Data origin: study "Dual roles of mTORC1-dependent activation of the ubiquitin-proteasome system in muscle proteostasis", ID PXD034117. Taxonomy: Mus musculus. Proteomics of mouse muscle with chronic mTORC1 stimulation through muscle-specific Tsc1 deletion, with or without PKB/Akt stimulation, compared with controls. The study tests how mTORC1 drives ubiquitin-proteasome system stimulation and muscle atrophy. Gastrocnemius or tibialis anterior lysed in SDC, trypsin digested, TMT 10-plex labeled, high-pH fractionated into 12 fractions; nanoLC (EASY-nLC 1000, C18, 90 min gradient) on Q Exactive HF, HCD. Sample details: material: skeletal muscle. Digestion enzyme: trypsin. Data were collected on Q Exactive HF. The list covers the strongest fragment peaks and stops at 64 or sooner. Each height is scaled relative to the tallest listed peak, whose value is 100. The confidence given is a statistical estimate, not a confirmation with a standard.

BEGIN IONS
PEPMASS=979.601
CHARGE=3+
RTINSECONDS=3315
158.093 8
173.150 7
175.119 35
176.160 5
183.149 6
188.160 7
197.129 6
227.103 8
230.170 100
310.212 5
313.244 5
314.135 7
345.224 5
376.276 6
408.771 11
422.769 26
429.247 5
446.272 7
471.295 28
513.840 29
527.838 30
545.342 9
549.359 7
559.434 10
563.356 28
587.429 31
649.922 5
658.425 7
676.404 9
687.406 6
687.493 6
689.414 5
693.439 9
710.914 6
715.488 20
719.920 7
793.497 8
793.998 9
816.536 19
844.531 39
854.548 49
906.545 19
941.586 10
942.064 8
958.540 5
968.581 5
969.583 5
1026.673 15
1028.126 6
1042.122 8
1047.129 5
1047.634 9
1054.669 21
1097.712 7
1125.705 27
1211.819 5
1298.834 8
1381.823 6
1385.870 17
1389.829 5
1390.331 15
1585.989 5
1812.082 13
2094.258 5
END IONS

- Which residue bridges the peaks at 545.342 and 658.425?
  The residue mass of leucine or isoleucine (L/I) is 113.084, which matches the gap of 113.083.

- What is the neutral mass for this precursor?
  2935.781 Da, i.e. (m/z − 1.00728) × 3.

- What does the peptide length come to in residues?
  21 residues in total.

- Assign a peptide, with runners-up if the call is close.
  [TMT6plex]-K[TMT6plex]QEPIAPESISSK[TMT6plex]PVIVTGLR
Match confidence: 99%

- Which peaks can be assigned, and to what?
  158.093: y1-NH3 | 175.119: y1 | 197.129: int(PV) | 227.103: int(EP) | 230.170: whole tag | 310.212: int(PVI) | 314.135: int(PES) | 345.224: y3 | 422.769: b3²⁺ | 429.247: y4-NH3 | 446.272: y4 | 471.295: b4²⁺ | 527.838: b5²⁺ | 545.342: y5 | 559.434: a1 | 563.356: b6²⁺ | 587.429: b1 | 649.922: y10²⁺ | 658.425: y6 | 676.404: b8²⁺ | 687.493: a2 | 693.439: y11²⁺ | 710.914: b9-H2O²⁺ | 715.488: b2 | 719.920: b9²⁺ | 793.497: y13²⁺ | 793.998: y13²⁺ iso1 | 816.536: a3 | 844.531: b3 | 854.548: y8 | 906.545: y15²⁺ | 941.586: b4 | 942.064: y16²⁺ | 1026.673: a5 | 1042.122: b13²⁺ | 1047.129: y18²⁺ | 1047.634: y18²⁺ iso1 | 1054.669: b5 | 1097.712: a6 | 1125.705: b6 | 1298.834: y10 | 1385.870: y11 | 1585.989: y13 | 1812.082: y15

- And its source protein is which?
  Titin (Ttn, A2ASS6), residues 34628 to 34648.

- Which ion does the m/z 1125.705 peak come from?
  Assignment for m/z 1125.705: b6, i.e. the first 6 residues (KQEPIA), charge 1+.

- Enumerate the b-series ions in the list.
  b1, b2, b3, b4, b5, b6, b8, b9 and b13.